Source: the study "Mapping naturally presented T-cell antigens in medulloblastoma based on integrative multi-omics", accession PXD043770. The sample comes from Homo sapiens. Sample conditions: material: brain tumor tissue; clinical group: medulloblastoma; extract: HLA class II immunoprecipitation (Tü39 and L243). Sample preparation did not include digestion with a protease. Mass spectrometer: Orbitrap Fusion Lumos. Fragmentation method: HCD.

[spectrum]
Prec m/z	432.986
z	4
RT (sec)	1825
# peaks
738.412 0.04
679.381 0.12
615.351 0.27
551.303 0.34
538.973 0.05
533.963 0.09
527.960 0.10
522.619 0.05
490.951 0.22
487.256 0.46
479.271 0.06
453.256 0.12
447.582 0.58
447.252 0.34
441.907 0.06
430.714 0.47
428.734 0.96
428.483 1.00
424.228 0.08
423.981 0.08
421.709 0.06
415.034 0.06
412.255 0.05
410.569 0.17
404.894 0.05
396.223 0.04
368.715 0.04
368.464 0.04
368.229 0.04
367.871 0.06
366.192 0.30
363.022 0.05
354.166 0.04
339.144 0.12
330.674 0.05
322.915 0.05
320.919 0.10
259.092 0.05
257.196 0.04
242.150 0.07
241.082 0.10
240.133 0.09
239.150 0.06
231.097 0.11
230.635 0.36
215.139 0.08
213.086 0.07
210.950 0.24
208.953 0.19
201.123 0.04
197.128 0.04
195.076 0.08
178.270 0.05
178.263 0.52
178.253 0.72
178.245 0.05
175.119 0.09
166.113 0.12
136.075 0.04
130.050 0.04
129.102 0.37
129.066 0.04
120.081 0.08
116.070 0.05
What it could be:
1. EEIQKKLEAAEERR (confidence 99%)
Mods: none; Calculated monoisotopic mass: 1727.9166 Da; Explained intensity: 55%; Cleavages seen: 12 of 13; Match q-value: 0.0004; Residues the ladder does not order: A10-E11
Interpreted peaks: prec-H2O 4+ 428.483, prec-NH3 4+ 428.734, y7 2+ 430.714, y8 2+ 487.256, y3 2+ 230.635, y9 2+ 551.303, y6 2+ 366.192, y10 2+ 615.351, y12 3+ 490.951, y10 3+ 410.569, y11 3+ 453.256, y11 2+ 679.381, y2 2+ 166.113, a2 231.097, b2-H2O 241.082, y1 175.119, y13 3+ 533.963, internal IQ 242.150, y7-H2O 2+ 421.709, y9 3+ 367.871, b2 259.092, y5 2+ 330.674, internal KK 257.196, y12 4+ 368.464, b3-H2O 354.166, b6-H2O 738.412, y12 4+ 13C 368.715